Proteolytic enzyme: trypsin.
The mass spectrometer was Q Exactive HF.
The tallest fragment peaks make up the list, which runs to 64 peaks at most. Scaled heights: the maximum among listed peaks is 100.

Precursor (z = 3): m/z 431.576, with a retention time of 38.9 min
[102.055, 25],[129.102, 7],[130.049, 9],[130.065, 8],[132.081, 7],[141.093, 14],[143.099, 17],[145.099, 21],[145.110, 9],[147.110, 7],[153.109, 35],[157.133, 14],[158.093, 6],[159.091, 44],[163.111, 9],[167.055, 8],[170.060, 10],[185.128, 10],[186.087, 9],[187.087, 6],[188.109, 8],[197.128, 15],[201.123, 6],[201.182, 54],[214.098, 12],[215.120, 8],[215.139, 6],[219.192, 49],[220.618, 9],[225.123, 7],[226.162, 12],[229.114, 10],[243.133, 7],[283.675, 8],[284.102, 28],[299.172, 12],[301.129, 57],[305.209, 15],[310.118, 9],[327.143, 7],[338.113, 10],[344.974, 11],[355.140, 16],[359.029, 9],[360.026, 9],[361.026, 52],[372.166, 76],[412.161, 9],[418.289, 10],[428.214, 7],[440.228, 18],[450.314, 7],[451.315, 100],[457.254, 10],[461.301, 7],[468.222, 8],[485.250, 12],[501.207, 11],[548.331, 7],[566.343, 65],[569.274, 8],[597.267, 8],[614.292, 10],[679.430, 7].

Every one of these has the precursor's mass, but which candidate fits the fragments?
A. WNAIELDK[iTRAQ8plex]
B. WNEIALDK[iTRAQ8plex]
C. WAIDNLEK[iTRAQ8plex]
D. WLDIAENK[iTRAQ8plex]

A; WNAIELDK[iTRAQ8plex].

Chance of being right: 0.99
Labelled peaks:
Imm-E: 102.06
internal-AI-CO: 157.13
internal-NA-CO: 158.09
Imm-W: 159.09
internal-AI: 185.13
internal-NA: 186.09
internal-IE-CO: 215.14
internal-IE-H2O: 225.12
y1++: 226.16
internal-IE: 243.13
y2++: 283.68
b2-NH3: 284.10
internal-NAI: 299.17
b2: 301.13
b3-NH3: 355.14
b3: 372.17
internal-NAIE: 428.21
y1: 451.32
a4: 457.25
b4-NH3: 468.22
b4: 485.25
y2-H2O: 548.33
y2: 566.34
b5-NH3: 597.27
b5: 614.29
y3: 679.43